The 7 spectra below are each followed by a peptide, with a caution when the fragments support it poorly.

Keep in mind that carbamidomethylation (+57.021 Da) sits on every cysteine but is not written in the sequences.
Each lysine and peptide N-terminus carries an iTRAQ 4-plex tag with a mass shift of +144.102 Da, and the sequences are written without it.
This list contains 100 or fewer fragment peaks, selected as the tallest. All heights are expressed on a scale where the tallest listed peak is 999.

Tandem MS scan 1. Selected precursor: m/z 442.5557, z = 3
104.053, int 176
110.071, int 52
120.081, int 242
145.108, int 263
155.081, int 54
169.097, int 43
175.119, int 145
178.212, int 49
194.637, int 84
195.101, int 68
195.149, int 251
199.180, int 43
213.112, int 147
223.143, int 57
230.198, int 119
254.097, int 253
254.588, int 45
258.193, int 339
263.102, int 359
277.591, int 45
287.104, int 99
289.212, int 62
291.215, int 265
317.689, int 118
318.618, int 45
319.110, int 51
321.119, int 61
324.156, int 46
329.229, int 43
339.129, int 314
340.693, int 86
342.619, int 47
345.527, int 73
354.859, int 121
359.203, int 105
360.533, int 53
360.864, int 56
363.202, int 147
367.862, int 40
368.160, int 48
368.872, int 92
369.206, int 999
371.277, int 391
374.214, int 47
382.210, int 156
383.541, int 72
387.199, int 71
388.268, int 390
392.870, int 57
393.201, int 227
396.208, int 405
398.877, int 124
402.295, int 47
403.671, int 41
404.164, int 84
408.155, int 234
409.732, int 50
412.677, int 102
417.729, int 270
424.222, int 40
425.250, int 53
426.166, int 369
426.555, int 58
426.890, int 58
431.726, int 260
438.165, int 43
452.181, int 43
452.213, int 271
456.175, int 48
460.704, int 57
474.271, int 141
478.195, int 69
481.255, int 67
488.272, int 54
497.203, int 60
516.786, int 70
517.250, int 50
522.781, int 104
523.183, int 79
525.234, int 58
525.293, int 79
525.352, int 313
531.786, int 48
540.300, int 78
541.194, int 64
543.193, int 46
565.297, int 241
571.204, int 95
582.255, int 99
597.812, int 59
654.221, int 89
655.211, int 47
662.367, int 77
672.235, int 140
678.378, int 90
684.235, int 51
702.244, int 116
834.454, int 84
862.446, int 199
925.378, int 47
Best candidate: ILPGVEALSNM, carrying a calcium ion in place of two protons (+37.947 Da) at an undetermined site
Confidence: uncertain
Measured neutral mass: 1324.645 Da
Fragment matches: imm. M at 104.053; tag ion at 145.108; a1 at 230.198; b1 at 258.193; b2 at 371.277; b4 at 525.352; y6-H2O at 684.235; y6 at 702.244; a7 at 834.454; b7 at 862.446

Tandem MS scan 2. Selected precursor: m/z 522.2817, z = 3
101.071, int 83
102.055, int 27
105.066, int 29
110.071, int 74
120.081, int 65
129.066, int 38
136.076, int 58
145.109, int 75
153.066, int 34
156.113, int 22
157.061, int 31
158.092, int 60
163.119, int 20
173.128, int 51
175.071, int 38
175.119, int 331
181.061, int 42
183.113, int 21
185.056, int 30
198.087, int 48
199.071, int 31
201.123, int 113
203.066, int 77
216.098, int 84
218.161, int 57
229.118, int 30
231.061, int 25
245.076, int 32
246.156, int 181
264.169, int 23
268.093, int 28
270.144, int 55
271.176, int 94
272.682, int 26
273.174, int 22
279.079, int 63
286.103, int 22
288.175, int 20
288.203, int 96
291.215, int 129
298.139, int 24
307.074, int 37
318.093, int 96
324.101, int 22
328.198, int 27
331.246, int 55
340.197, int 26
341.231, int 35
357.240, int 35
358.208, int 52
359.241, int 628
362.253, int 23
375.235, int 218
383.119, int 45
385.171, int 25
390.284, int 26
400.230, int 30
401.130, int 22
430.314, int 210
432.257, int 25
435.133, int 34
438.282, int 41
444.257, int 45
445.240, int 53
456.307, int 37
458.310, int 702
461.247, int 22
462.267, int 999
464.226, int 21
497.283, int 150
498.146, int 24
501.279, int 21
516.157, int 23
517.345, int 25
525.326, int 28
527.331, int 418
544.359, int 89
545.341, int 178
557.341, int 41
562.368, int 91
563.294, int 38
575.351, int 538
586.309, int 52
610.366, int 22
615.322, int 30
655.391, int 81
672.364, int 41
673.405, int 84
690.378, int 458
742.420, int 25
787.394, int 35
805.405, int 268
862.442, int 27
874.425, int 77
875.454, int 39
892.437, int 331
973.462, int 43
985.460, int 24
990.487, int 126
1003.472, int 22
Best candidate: TLVSQSN(deam)DLSSLR
Confidence: secure
Explained intensity: 79%
Measured neutral mass: 1563.823 Da
Fragment matches: imm. Q at 101.071; tag ion at 145.109; SS-H2O internal at 157.061; y1-NH3 at 158.092; LS-CO internal at 173.128; SS internal at 175.071; y1 at 175.119; LS-H2O internal at 183.113; SN(deam)-H2O internal at 185.056; SQ-H2O internal at 198.087; LS internal at 201.123; SN(deam) internal at 203.066; SQ internal at 216.098; a1 at 218.161; DL internal at 229.118; N(deam)D internal at 231.061; b1 at 246.156; y2-NH3 at 271.176; y2 at 288.203; SN(deam)D internal at 318.093; a2 at 331.246; b2-H2O at 341.231; y3-NH3 at 358.208; b2 at 359.241; y3 at 375.235; a3 at 430.314; y4-H2O at 444.257; y4-NH3 at 445.240; b3 at 458.310; y4 at 462.267; a4 at 517.345; b4-H2O at 527.331; b4 at 545.341; y5-H2O at 557.341; y5 at 575.351; b5-H2O at 655.391; y6-H2O at 672.364; b5 at 673.405; y6 at 690.378; b6-H2O at 742.420; y7-H2O at 787.394; y7 at 805.405; y8-H2O at 874.425; b7 at 875.454; y8 at 892.437; b8-NH3 at 973.462; b8 at 990.487; y9-NH3 at 1003.472

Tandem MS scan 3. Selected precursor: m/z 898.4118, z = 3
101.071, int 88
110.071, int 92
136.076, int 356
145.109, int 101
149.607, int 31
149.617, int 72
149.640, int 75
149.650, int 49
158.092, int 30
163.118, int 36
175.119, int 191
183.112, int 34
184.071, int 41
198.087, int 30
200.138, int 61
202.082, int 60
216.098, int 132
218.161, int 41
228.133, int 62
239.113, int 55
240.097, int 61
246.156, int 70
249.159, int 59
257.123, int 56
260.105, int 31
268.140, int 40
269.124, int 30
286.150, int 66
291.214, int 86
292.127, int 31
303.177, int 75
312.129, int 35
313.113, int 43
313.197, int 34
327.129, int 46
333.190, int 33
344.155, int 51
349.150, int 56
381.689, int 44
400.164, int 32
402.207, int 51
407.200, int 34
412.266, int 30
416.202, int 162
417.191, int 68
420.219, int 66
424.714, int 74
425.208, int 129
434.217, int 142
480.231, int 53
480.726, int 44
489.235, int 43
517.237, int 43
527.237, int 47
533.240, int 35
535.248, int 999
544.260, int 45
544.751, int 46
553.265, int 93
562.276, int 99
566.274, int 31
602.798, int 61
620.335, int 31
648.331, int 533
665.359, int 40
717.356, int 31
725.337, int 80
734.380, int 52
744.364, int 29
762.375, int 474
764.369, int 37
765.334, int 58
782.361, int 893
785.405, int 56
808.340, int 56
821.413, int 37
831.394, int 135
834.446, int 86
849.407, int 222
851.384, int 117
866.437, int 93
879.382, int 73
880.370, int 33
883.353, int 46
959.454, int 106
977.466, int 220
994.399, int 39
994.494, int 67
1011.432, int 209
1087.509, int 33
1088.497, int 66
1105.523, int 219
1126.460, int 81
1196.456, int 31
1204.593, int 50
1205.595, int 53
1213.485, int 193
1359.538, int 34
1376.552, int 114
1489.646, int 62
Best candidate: TSSDLNSQQVLYSDNN(deam)GYQMQR
Confidence: probable
Explained intensity: 73%
Measured neutral mass: 2692.214 Da
Fragment matches: imm. Q at 101.071; imm. Y at 136.076; tag ion at 145.109; y1-NH3 at 158.092; y1 at 175.119; NS-H2O internal at 184.071; SQ-H2O internal at 198.087; LN-CO internal at 200.138; NS internal at 202.082; SQ internal at 216.098; a1 at 218.161; LN internal at 228.133; b1 at 246.156; QQ internal at 257.123; QM internal at 260.105; y2-NH3 at 286.150; YQ internal at 292.127; y2 at 303.177; b2 at 333.190; SQQ internal at 344.155; GYQ internal at 349.150; b3-H2O at 402.207; y3-NH3 at 417.191; b3 at 420.219; y3 at 434.217; b4-H2O at 517.237; b4 at 535.248; y4 at 562.276; a5 at 620.335; b5 at 648.331; y5 at 725.337; a6 at 734.380; b6-H2O at 744.364; b6 at 762.375; y6-NH3 at 765.334; y6 at 782.361; a7 at 821.413; b7-H2O at 831.394; b7 at 849.407; b8-H2O at 959.454; b8 at 977.466; y8-NH3 at 994.399; y8 at 1011.432; b9-H2O at 1087.509; b9-NH3 at 1088.497; b9 at 1105.523; y9 at 1126.460; y10-NH3 at 1196.456; b10 at 1204.593; b10 M+1 at 1205.595; y10 at 1213.485; y11-NH3 at 1359.538; y11 at 1376.552; y12 at 1489.646

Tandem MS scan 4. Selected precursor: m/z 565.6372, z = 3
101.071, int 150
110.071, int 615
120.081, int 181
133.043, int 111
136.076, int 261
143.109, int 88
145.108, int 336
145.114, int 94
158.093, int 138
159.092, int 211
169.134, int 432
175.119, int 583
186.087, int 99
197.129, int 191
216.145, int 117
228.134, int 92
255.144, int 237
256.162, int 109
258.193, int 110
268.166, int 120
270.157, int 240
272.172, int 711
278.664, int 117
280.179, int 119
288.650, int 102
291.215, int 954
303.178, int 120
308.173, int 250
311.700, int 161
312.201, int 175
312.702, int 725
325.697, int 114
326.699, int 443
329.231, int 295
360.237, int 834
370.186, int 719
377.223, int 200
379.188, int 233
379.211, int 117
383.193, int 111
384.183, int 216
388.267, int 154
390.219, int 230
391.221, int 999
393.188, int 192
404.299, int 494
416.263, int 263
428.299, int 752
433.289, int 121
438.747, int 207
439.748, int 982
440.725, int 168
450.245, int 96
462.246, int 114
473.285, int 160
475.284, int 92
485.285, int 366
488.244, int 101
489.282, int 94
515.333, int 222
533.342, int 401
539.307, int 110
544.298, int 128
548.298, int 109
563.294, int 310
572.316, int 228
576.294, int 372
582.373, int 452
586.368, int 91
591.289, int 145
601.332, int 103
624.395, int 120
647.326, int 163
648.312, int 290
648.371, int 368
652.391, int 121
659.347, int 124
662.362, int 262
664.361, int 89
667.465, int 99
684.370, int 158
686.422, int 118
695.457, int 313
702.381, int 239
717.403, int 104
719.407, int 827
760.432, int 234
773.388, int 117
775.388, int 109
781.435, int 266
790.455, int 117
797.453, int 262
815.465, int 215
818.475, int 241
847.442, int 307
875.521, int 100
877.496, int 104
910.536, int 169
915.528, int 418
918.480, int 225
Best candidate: unknown
Measured neutral mass: 1693.890 Da

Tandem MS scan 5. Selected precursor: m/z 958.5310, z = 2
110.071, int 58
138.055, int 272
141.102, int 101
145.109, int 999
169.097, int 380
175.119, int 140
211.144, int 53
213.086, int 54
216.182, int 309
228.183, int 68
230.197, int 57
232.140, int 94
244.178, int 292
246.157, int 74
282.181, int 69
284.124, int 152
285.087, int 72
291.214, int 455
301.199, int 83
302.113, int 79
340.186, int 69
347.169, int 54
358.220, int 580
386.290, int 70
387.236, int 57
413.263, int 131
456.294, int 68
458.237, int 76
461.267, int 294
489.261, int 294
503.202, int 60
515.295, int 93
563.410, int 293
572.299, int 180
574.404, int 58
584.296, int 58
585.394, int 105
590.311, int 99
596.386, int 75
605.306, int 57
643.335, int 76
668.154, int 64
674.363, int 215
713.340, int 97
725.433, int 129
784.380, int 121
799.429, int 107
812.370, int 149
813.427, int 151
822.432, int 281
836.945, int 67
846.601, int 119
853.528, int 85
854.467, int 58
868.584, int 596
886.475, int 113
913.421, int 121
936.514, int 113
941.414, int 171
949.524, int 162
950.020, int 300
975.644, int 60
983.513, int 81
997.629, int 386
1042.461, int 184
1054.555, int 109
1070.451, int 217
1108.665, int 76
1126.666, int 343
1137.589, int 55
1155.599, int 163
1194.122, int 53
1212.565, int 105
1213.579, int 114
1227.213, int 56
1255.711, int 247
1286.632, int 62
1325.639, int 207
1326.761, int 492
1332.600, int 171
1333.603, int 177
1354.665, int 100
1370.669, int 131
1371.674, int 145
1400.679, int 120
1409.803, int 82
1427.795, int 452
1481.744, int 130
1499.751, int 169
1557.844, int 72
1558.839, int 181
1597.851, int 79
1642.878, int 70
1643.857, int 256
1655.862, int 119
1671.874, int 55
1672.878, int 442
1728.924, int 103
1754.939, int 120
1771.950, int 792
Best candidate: VNMTAEEEGLLKK with a sodium ion in place of a proton (+21.982 Da) (unlocalised)
Confidence: probable
Measured neutral mass: 1915.047 Da
Fragment matches: tag ion at 145.109; a1 at 216.182; b1 at 244.178; y1 at 291.214; b2 at 358.220; a3 at 461.267; b3 at 489.261; y2 at 563.410; b4-H2O at 572.299; b4 at 590.311; b5-H2O at 643.335; b12++ at 813.427; y12++ at 836.945; y5 at 846.601; a7 at 913.421; b7 at 941.414; p-H2O++ at 949.524; p-NH3++ at 950.020; y6 at 975.644; a8 at 1042.461; b8 at 1070.451; y7-H2O at 1108.665; y7 at 1126.666; y8 at 1255.711; y9 at 1326.761; y10 at 1427.795; y11 at 1558.839; y12-NH3 at 1655.862; y12 at 1672.878

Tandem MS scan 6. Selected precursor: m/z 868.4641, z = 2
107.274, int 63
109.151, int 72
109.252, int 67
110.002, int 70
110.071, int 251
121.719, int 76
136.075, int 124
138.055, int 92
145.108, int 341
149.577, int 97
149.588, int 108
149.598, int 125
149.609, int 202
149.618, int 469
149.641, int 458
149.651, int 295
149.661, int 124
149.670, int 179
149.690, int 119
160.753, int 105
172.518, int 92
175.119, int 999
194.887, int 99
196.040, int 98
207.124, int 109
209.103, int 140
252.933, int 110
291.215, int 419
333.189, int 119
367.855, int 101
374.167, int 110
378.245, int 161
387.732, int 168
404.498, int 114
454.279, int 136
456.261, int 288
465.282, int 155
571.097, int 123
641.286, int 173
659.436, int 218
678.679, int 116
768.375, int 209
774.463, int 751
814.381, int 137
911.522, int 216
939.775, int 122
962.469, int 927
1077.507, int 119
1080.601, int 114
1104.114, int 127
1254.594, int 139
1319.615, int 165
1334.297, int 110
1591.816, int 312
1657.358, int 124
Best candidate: KIEDHAISYTN(deam)R
Confidence: probable
Explained intensity: 40%
Measured neutral mass: 1734.914 Da
Fragment matches: imm. H at 110.071; imm. Y at 136.075; tag ion at 145.108; y1 at 175.119; y3-NH3 at 374.167; y5 at 641.286; b3 at 659.436; b4 at 774.463; b5 at 911.522; y8 at 962.469; y9 at 1077.507; y11 at 1319.615

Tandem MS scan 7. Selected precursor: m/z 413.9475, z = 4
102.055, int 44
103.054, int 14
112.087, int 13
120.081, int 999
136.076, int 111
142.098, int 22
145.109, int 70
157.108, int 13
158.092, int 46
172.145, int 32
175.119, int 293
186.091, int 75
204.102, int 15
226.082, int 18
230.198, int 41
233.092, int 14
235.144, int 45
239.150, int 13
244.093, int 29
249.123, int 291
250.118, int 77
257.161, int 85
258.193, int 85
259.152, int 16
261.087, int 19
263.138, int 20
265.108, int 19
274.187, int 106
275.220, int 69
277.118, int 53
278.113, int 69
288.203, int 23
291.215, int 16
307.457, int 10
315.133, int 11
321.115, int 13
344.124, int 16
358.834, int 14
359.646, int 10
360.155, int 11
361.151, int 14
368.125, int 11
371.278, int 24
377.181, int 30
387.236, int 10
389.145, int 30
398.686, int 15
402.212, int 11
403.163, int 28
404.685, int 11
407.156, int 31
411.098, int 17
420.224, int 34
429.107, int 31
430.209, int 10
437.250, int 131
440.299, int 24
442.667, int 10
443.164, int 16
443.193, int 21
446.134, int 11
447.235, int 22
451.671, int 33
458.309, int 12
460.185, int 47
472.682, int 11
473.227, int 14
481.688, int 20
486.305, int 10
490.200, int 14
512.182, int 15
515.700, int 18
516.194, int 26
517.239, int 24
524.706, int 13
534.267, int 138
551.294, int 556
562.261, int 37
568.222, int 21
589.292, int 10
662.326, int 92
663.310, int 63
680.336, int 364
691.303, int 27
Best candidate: LISSENFENYVR and a calcium ion in place of two protons (+37.947 Da), position not fixed by the fragments
Confidence: probable
Measured neutral mass: 1651.761 Da
Fragment matches: imm. E at 102.055; imm. R-NH3 at 112.087; imm. F at 120.081; imm. Y at 136.076; tag ion at 145.109; y1-H2O at 157.108; y1-NH3 at 158.092; y1 at 175.119; EN-H2O internal at 226.082; a1 at 230.198; YV-CO internal at 235.144; EN internal at 244.093; NY-CO internal at 250.118; y2-NH3 at 257.161; b1 at 258.193; YV internal at 263.138; y2 at 274.187; NY internal at 278.113; y5++ at 359.646; b2 at 371.278; NYV internal at 377.181; NFE(ca)-H2O internal at 411.098; y3-NH3 at 420.224; NFE(ca) internal at 429.107; y3 at 437.250; b3-H2O at 440.299; b3 at 458.309; y7-NH3++ at 481.688; y7++ at 490.200; y4-NH3 at 534.267; y4 at 551.294

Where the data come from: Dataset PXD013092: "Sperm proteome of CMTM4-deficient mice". The specimen is from Mus musculus. The sample: material: sperm; itraq mix: Cmtm4 knockout and wild type. The sample was digested using trypsin. The instrument in this experiment was Q Exactive.